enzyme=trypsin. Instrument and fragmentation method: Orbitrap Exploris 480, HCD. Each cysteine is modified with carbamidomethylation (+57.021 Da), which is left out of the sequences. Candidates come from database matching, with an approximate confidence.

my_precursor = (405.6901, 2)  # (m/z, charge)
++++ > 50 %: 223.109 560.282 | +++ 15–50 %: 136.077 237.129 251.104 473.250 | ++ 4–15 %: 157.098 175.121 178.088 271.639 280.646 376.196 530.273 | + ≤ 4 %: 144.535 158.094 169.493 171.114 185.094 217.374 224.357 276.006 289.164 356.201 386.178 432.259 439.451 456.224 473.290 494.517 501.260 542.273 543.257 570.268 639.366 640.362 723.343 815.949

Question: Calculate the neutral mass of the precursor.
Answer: Mass (neutral) 809.366 Da, computed as (m/z − 1.00728) × 2.

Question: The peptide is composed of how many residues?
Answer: Residue count: 7.

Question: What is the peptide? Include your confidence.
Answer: SYSPSNR, high

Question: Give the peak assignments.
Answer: [(175.121, "y1"), (289.164, "y2"), (376.196, "y3"), (473.250, "y4"), (237.129, "y4++"), (560.282, "y5"), (280.646, "y5++"), (723.343, "y6"), (251.104, "b2"), (158.094, "y1-NH3"), (456.224, "y4-NH3"), (542.273, "y5-H2O"), (543.257, "y5-NH3"), (271.639, "y5-H2O++"), (223.109, "a2"), (157.098, "internal-SP-CO"), (185.094, "internal-SP"), (136.077, "immonium Y")]

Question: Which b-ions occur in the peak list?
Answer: b2.